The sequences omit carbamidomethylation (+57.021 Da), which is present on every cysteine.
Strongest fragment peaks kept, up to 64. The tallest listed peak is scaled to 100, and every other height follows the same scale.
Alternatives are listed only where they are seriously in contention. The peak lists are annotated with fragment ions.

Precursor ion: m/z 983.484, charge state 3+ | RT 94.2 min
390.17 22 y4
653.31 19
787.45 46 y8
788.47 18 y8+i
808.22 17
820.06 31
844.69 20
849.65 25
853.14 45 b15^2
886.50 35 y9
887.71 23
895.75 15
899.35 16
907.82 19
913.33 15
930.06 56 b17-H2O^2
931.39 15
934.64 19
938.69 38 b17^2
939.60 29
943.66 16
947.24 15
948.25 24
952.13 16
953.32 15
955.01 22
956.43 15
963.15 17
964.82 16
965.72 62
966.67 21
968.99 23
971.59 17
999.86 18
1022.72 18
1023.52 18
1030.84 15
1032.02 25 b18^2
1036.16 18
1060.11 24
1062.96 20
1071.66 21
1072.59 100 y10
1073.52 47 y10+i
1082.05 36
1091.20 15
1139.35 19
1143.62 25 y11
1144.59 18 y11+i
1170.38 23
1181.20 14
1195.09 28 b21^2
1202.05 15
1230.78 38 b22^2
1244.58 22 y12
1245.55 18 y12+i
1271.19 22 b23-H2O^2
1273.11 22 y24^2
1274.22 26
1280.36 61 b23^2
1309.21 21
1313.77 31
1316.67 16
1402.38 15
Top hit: KM(+15.99)QDQDEDATLTQLATAWVNLAVGGEK, strong
Mods: oxidation on M2
Elemental formula: C125H202N34O46S
Intensity explained: 43%
Cleavages seen: 9 of 26
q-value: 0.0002
Protein: Coatomer subunit epsilon (Cope, O89079)
Protein positions: 171-197
Organism: Mus musculus

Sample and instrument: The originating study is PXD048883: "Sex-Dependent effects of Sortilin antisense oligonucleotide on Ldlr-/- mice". The origin of the sample is Mus musculus. The study tests whether silencing sortilin with an antisense oligonucleotide reduces atherosclerosis and vascular calcification, and whether the effect depends on sex. Male and female Ldlr-deficient mice on a high-fat diet received a control antisense oligonucleotide or the sortilin one for 15 weeks (n=5 per group). Aortic arches were analysed by label-free proteomics. Conditions of this sample: material: aortic arch; genotype: Ldlr knockout; medium: high-fat diet; time: 15 weeks of treatment; treatment: control antisense oligonucleotide (ASO-CT). The sample was digested using trypsin. Recorded with CID fragmentation (instrument: Orbitrap Fusion Lumos). Fragment masses are of low resolution, good to about 0.5 m/z.